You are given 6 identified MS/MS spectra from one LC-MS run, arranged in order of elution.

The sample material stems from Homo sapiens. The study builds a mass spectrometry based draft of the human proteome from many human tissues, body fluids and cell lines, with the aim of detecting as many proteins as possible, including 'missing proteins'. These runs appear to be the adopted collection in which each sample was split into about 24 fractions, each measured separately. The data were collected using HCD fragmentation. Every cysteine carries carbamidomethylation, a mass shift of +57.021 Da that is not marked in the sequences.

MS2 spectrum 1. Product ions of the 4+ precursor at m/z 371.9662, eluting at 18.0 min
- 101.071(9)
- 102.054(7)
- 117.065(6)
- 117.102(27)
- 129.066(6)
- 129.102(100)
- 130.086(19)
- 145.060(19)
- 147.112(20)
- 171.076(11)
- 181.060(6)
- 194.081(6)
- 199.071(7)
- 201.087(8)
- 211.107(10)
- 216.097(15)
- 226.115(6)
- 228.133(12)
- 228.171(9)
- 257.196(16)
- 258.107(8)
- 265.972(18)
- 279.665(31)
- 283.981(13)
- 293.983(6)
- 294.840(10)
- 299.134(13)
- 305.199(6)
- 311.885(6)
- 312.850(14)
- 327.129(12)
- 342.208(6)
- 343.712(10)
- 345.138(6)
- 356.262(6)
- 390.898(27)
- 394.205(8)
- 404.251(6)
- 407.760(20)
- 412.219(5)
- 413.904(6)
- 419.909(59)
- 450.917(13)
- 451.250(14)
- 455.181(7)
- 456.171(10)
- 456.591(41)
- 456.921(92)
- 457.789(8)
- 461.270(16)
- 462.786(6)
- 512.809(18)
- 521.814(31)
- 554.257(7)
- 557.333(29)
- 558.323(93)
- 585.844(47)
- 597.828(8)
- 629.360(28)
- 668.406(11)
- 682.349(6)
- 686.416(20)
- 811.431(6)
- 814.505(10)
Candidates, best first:
- VQSGAEVKKPGASVK	very strong
Marked peaks:
101.07 Imm-Q
102.05 Imm-E
117.07 internal SG-28
129.07 internal GA
129.10 y1-18
130.09 y1-17
145.06 internal SG
147.11 y1
201.09 internal AE
211.11 b2-17
216.10 internal QS
228.13 b2
228.17 y2-18
257.20 internal KK
258.11 internal GAE
279.67 y6^2
305.20 y9^3
343.71 y7^2
345.14 internal SGAE
356.26 internal VKK
390.90 y12^3
404.25 y4
407.76 y8^2
412.22 internal PGASV
419.91 y13^3
461.27 y5
512.81 y10-18^2
521.81 y10^2
554.26 b6-18
557.33 y11^2
558.32 y6
585.84 y12^2
629.36 y13^2
668.41 y7-18
686.42 y7
814.51 y8

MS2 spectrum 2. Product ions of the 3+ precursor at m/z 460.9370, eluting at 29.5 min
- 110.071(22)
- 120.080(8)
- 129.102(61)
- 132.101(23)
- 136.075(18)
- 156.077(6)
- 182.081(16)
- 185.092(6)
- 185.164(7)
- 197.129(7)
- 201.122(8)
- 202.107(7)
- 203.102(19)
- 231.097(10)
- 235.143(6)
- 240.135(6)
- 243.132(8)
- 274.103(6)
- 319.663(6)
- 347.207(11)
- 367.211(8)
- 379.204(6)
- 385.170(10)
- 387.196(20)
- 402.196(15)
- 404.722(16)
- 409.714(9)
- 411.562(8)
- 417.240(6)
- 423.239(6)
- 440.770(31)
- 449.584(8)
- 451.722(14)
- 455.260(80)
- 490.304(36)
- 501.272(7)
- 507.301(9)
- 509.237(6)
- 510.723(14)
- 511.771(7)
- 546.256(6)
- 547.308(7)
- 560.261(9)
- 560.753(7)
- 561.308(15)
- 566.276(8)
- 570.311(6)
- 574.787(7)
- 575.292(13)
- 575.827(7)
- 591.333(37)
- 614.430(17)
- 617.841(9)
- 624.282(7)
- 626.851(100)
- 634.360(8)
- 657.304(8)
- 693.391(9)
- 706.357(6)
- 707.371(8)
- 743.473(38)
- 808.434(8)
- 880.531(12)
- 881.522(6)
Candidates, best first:
- KASDVHEVRKVL	very strong
Marked peaks:
110.07 Imm-H
132.10 y1
274.10 internal ASD
319.66 b6^2
385.17 b4-17
402.20 b4
440.77 y7^2
455.26 prec-17^3
490.30 y8^2
511.77 b9^2
591.33 y10^2
614.43 y5
617.84 y11-18^2
626.85 y11^2
743.47 y6
880.53 y7

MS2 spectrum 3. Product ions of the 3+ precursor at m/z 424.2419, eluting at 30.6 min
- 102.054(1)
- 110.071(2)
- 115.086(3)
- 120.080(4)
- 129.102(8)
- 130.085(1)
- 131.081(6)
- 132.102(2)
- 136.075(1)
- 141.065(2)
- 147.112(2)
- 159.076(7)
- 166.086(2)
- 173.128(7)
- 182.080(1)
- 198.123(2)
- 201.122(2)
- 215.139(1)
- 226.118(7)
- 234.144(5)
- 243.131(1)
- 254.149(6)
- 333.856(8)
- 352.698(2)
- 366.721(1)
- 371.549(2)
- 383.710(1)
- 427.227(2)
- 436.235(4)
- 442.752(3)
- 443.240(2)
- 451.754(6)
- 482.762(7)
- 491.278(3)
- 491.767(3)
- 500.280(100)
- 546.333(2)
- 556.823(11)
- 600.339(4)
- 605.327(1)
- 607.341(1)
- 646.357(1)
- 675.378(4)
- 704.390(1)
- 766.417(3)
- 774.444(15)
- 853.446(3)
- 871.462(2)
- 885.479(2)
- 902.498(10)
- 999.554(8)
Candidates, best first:
- ASLPQVERGVSK	very strong
Marked peaks:
102.05 Imm-E
129.10 y1-18
130.09 y1-17
131.08 a2
141.07 b2-18
147.11 y1
159.08 b2
173.13 internal SL-28
198.12 internal PQ-28
201.12 internal SL
226.12 internal PQ
234.14 y2
254.15 b3-18
333.86 y9^3
371.55 y10^3
442.75 y8-18^2
443.24 y8-17^2
451.75 y8^2
491.28 y9-18^2
491.77 y9-17^2
500.28 y9^2
546.33 y5
556.82 y10^2
600.34 y11^2
675.38 y6
774.44 y7
885.48 y8-17
902.50 y8
999.55 y9

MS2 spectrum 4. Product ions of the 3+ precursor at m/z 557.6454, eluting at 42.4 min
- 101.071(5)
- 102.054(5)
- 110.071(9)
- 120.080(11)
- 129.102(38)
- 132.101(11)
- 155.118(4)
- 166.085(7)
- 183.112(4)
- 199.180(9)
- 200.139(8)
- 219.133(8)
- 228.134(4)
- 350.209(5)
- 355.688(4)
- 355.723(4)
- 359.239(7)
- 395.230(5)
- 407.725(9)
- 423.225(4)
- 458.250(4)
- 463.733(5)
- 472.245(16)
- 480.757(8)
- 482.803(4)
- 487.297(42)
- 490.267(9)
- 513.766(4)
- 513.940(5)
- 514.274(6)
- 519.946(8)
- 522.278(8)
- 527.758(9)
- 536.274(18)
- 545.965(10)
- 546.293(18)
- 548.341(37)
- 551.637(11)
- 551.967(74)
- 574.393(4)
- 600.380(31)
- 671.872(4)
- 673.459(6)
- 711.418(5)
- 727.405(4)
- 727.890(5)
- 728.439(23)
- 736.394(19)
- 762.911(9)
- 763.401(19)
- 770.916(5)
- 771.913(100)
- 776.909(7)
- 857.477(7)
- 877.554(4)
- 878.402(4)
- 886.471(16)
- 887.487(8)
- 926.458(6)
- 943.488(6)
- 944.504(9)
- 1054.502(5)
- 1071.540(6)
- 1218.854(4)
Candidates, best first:
- KAERELSEQIQRAL	very strong
Marked peaks:
101.07 Imm-Q
102.05 Imm-E
132.10 y1
183.11 b2-17
200.14 b2
359.24 y3
407.73 b7^2
463.73 b8-17^2
472.25 b8^2
487.30 y4
527.76 b9-17^2
536.27 b9^2
551.64 prec-18^3
551.97 prec-17^3
600.38 y5
671.87 y11^2
711.42 y6-17
727.41 b6
728.44 y6
736.39 y12^2
762.91 y13-18^2
763.40 y13-17^2
771.91 y13^2
857.48 y7
926.46 b8-17
943.49 b8
944.50 y8
1071.54 b9

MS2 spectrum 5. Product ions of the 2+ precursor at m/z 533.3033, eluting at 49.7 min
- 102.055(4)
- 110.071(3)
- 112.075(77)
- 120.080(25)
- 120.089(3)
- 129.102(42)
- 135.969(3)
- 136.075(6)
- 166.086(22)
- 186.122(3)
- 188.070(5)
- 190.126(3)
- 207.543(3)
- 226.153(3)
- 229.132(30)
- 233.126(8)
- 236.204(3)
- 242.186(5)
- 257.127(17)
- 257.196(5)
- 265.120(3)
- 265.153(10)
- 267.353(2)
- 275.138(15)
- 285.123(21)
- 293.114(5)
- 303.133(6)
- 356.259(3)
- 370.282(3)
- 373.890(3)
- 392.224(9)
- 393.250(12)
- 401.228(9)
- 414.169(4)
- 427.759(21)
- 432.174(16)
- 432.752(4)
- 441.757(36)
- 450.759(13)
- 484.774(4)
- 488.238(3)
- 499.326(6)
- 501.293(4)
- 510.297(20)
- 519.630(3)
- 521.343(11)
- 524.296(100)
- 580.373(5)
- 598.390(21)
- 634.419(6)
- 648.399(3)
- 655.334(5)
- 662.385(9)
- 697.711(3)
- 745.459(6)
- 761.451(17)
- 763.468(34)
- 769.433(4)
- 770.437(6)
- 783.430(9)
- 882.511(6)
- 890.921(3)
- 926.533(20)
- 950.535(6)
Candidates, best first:
- (ac)-PYEIKKVF	very strong
Marked peaks:
102.06 Imm-E
112.08 a1
120.08 Imm-F
136.08 Imm-Y
166.09 y1
242.19 internal IK
257.20 internal KK
265.15 y2
275.14 a2
285.12 b2-18
293.11 internal YE
303.13 b2
370.28 internal IKK
392.22 b6-18^2
393.25 y3
401.23 b6^2
414.17 b3-18
432.17 b3
441.76 b7-18^2
450.76 b7^2
521.34 y4
524.30 prec-18^2
745.46 y6-18
763.47 y6
783.43 b6-18
882.51 b7-18
926.53 y7

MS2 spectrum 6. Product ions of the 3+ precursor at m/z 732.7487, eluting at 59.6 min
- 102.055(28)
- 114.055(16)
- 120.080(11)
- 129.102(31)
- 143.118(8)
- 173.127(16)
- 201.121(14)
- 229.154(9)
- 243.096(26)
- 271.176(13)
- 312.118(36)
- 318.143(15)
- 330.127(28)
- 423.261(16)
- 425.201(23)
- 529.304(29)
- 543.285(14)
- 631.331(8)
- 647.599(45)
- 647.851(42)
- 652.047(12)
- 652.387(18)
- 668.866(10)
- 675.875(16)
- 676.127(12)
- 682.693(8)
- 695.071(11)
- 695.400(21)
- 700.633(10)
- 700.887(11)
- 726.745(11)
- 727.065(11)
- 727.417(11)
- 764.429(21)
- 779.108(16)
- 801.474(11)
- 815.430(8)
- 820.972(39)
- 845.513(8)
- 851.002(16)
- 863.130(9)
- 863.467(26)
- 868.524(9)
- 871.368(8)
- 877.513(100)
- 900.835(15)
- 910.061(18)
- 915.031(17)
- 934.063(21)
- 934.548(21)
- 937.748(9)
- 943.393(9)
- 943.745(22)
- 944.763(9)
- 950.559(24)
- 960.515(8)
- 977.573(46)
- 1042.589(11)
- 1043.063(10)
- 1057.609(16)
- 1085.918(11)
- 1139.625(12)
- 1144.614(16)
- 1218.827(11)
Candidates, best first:
- (ac)-AESIIIRVQSPDGVKRITAT	strong
Marked peaks:
102.06 y1-18
114.06 b1
173.13 internal SI-28
201.12 internal SI
243.10 b2
312.12 b3-18
330.13 b3
423.26 y8^2
425.20 b4-18
529.30 y10^2
652.05 y18^3
652.39 y18^3 isotope
726.75 prec-18^3
727.07 prec-17^3
764.43 y14^2
820.97 y15^2
845.51 y8
868.52 y16-18^2
877.51 y16^2
934.06 y17^2
977.57 y18^2
1057.61 y10
1139.63 b10
1144.61 y11